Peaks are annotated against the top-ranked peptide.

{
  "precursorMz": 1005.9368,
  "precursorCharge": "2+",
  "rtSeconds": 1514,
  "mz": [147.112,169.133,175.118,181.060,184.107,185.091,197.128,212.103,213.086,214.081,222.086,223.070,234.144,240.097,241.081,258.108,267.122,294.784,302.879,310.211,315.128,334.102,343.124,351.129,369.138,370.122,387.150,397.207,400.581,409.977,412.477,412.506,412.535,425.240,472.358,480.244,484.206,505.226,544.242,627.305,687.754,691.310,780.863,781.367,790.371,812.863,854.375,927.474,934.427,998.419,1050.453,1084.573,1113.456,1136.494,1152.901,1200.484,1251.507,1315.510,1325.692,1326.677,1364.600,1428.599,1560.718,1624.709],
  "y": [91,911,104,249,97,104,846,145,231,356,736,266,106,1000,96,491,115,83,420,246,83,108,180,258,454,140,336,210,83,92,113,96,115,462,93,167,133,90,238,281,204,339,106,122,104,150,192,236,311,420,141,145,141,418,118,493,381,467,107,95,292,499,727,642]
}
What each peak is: 147.11: y1, 234.14: y2, 397.21: y3, 544.24: y4, 691.31: y5, 854.38: y6, 998.42: y8, 1113.46: y9, 1200.48: y10, 1315.51: y11, 1428.60: y12, 1624.71: y14, 812.86: y14^2, 258.11: b2, 387.15: b3, 484.21: b4, 480.24: y4-CH4SO, 790.37: y6-CH4SO, 934.43: y8-CH4SO, 1136.49: y10-CH4SO, 1251.51: y11-CH4SO, 1364.60: y12-CH4SO, 1560.72: y14-CH4SO, 780.86: y14-CH4SO^2, 240.10: b2-H2O, 241.08: b2-NH3, 369.14: b3-H2O, 370.12: b3-NH3, 310.21: int. PVL, 425.24: int. PVLD, 781.37: y14-CH4SO^2+i
Leading candidate: [Acetyl]-NTEPVLDSDGSYFM[Oxidation]YSK [0.85]
Theoretical neutral mass: 2009.8564 Da
Bonds covered: 14 of 16
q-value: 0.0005
Order not fixed by the main ion series: N1-T2, G10-S11

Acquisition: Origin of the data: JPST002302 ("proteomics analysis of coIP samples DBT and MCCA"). The sample material stems from Mus musculus. Experimental condition: treatment: anti-MCCA antibody pull-down. Peptides were produced with trypsin as the protease. Which instrument and fragmentation? Q Exactive and HCD.